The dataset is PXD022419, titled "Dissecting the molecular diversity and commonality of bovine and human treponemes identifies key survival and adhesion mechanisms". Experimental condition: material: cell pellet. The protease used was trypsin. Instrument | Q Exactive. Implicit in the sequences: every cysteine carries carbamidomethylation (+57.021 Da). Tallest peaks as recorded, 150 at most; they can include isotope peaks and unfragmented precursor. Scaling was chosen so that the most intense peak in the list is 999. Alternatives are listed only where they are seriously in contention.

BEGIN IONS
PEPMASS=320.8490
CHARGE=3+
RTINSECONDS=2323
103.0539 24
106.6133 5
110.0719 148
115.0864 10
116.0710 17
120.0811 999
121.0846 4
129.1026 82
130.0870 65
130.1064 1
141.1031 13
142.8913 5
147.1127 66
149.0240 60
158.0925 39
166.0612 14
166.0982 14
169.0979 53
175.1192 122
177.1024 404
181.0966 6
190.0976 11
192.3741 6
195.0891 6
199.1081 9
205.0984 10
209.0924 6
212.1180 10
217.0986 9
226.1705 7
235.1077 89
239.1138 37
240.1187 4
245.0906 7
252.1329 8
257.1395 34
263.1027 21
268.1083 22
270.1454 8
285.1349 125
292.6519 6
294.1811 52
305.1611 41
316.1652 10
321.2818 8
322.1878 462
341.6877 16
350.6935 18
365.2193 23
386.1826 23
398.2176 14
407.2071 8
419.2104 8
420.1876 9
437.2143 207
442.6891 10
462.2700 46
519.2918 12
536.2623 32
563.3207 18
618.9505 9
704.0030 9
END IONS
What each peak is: 110.0719 immonium H | 120.0811 immonium F | 121.0846 immonium F iso1 | 129.1026 y1-H2O | 130.0870 y1-NH3 | 130.1064 y1-H2O iso1 | 141.1031 int(PA-CO) | 147.1127 y1 | 169.0979 int(PA) | 181.0966 int(TP-H2O) | 199.1081 int(TP) | 239.1138 int(HT) | 240.1187 int(HT) iso1 | 252.1329 int(TPA-H2O) | 257.1395 int(FH-CO) | 270.1454 int(TPA) | 285.1349 int(FH) | 294.1811 y2 | 316.1652 int(PAF) | 341.6877 y6-H2O 2+ | 350.6935 y6 2+ | 365.2193 y3 | 386.1826 int(FHT) | 398.2176 b3 | 462.2700 y4 | 563.3207 y5
Peptide candidates:
- LFHTPAFK 0.99
Calculated monoisotopic mass: 959.5229 Da; Error: +2.4 ppm; Cleavages seen: 6 of 7; Order not fixed by the main ion series: L1-F2